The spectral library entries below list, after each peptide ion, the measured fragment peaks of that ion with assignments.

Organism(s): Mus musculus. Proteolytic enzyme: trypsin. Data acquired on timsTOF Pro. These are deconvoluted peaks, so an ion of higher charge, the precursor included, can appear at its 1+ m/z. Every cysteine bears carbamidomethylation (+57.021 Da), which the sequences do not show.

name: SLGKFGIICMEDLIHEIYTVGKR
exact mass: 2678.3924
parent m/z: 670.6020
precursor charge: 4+
n | M/Z | INTENSITY | assignment
---: | ---: | ---: | ---:
1 | 340.668 | 67 | 
2 | 376.117 | 92 | internal MED
3 | 421.120 | 55 | internal CME
4 | 459.300 | 60 | y4
5 | 464.264 | 65 | 
6 | 490.203 | 66 | 
7 | 530.629 | 60 | 
8 | 536.147 | 67 | internal CMED
9 | 560.348 | 109 | y5
10 | 583.295 | 55 | 
11 | 590.329 | 221 | b6
12 | 616.376 | 123 | 
13 | 622.299 | 90 | 
14 | 649.232 | 100 | 
15 | 664.889 | 97 | y11(2+)
16 | 665.376 | 72 | 
17 | 672.332 | 93 | 
18 | 675.416 | 170 | a7
19 | 695.182 | 63 | 
20 | 703.412 | 999 | b7
21 | 737.343 | 58 | 
22 | 737.368 | 55 | 
23 | 748.414 | 110 | 
24 | 771.324 | 80 | 
25 | 776.406 | 82 | 
26 | 784.095 | 57 | 
27 | 788.410 | 60 | 
28 | 816.493 | 379 | b8
29 | 822.094 | 95 | 
30 | 828.761 | 75 | 
31 | 836.500 | 99 | y7
32 | 837.498 | 165 | 
33 | 854.430 | 59 | 
34 | 854.473 | 73 | 
35 | 912.484 | 59 | 
36 | 928.522 | 69 | 
37 | 965.536 | 115 | y8
38 | 966.545 | 116 | y8 isotope
39 | 1093.588 | 82 | 
40 | 1102.600 | 540 | y9
41 | 1215.681 | 157 | y10
42 | 1339.700 | 111 | 
43 | 1340.450 | 66 | 
44 | 1430.716 | 149 | 
45 | 1443.798 | 544 | y12
46 | 1448.736 | 183 | 
47 | 1555.829 | 76 | y13-17
48 | 1560.816 | 130 | 
49 | 1572.831 | 289 | y13
50 | 1591.879 | 86 | 
51 | 1665.994 | 72 | 
52 | 1667.853 | 97 | 
53 | 1703.878 | 622 | y14
54 | 1724.884 | 110 | 
55 | 1846.890 | 156 | y15-17
56 | 1863.905 | 800 | y15
57 | 1958.994 | 57 | y16-18
58 | 1976.990 | 428 | y16
59 | 2147.088 | 71 | y18
60 | 2294.169 | 69 | y19
61 | 2360.943 | 83 | 
62 | 2479.280 | 578 | y21
63 | 2483.883 | 143 | 
64 | 2683.490 | 131 | 
//
Confidence: 99%

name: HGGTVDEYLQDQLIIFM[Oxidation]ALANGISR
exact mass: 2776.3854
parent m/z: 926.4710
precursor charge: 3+
n | M/Z | INTENSITY | assignment
---: | ---: | ---: | ---:
1 | 244.094 | 71 | internal QD
2 | 344.179 | 52 | 
3 | 357.172 | 88 | 
4 | 372.152 | 104 | internal QDQ
5 | 374.202 | 56 | 
6 | 408.193 | 81 | internal IFM[Oxidation]
7 | 432.255 | 157 | y4
8 | 485.233 | 64 | internal LQDQ
9 | 501.275 | 61 | 
10 | 522.268 | 86 | 
11 | 546.298 | 240 | y5
12 | 567.252 | 66 | b6
13 | 583.380 | 75 | 
14 | 592.313 | 69 | 
15 | 604.824 | 74 | y11(2+)
16 | 617.334 | 544 | y6
17 | 666.407 | 67 | 
18 | 670.403 | 68 | 
19 | 696.294 | 184 | b7
20 | 701.339 | 63 | 
21 | 730.420 | 445 | y7
22 | 785.380 | 107 | b14(2+)
23 | 801.455 | 392 | y8
24 | 843.431 | 52 | 
25 | 859.357 | 466 | b8
26 | 883.489 | 54 | 
27 | 915.464 | 58 | 
28 | 916.471 | 70 | 
29 | 921.325 | 58 | 
30 | 921.772 | 62 | 
31 | 929.477 | 59 | 
32 | 948.490 | 463 | y9
33 | 972.441 | 422 | b9
34 | 1057.578 | 63 | 
35 | 1095.558 | 667 | y10
36 | 1100.497 | 73 | b10
37 | 1186.617 | 73 | 
38 | 1208.651 | 85 | y11
39 | 1216.524 | 187 | 
40 | 1232.554 | 256 | 
41 | 1321.723 | 73 | y12
42 | 1343.584 | 394 | b12
43 | 1448.785 | 53 | 
44 | 1456.668 | 999 | b13
45 | 1551.732 | 82 | b14-18
46 | 1570.762 | 270 | 
47 | 1621.838 | 52 | 
48 | 1627.842 | 55 | 
49 | 1664.806 | 66 | 
50 | 1682.826 | 103 | b15
51 | 1750.054 | 53 | 
52 | 1832.866 | 114 | 
53 | 1851.918 | 424 | 
54 | 1854.968 | 361 | 
55 | 1929.052 | 59 | 
56 | 1976.917 | 62 | 
57 | 2029.964 | 62 | b18-18
58 | 2126.041 | 54 | 
59 | 2713.380 | 152 | 
60 | 2774.455 | 124 | 
61 | 2781.577 | 67 | 
62 | 2781.736 | 153 | 
63 | 2836.468 | 118 | 
64 | 3436.799 | 54 | 
//
Confidence: 99%